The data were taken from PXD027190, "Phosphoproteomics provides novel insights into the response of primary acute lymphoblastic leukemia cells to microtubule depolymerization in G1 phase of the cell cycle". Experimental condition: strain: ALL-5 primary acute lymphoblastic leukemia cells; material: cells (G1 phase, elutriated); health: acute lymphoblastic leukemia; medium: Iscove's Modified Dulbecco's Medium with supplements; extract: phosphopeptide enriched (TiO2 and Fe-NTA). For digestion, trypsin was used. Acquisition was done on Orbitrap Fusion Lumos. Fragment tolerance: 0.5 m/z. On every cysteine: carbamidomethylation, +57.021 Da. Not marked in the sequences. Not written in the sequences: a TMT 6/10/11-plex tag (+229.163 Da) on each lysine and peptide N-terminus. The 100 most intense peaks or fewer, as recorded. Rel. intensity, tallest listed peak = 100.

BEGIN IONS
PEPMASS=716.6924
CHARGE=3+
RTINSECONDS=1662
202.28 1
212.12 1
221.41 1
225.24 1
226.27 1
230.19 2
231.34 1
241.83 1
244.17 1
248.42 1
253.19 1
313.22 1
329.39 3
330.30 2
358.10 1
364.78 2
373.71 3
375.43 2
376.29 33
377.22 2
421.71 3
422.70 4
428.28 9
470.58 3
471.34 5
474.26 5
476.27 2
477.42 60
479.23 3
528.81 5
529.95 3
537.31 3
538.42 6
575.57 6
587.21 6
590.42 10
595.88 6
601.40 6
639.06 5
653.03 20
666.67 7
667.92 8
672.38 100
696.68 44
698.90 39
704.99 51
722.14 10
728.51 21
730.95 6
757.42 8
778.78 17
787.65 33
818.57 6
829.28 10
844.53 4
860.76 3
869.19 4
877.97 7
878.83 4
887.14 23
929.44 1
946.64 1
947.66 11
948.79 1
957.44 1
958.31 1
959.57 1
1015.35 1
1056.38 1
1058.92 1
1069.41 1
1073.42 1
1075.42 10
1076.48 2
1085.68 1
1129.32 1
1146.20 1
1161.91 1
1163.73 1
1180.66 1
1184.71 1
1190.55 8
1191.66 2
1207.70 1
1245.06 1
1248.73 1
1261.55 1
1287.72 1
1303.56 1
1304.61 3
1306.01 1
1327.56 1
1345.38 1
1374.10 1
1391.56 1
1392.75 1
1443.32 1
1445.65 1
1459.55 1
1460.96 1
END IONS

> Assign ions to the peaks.
b_1 at 329.39, y_5-98(2+) at 373.71, y_1 at 376.29, y_1 13C at 377.22, y_5(2+) at 422.70, b_2 at 428.28, y_2 at 477.42, y_7(2+) at 537.31, b_7(2+) at 538.42, b_3 at 575.57, y_3 at 590.42, b_8(2+) at 595.88, y_8(2+) at 601.40, b_9(2+) at 653.03, b_10(2+) at 696.68, b_11-98(2+) at 730.95, y_4 at 757.42, y_11-18(2+) or y_11-17(2+) at 778.78, y_11(2+) or b_12-98(2+) at 787.65, b_5 at 818.57, y_5 at 844.53, b_13-18(2+) at 877.97, b_13(2+) at 887.14, b_6 at 947.66, b_6 13C at 948.79, b_7 at 1075.42, b_7 13C at 1076.48, b_8 at 1190.55, b_8 13C at 1191.66, b_9 at 1304.61

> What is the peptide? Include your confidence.
#1 VVFENEQDNSS(+79.97)LTK (0.98)

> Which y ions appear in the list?
y1, y2, y3, y4, y5, y7 and y8.

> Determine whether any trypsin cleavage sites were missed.
None present.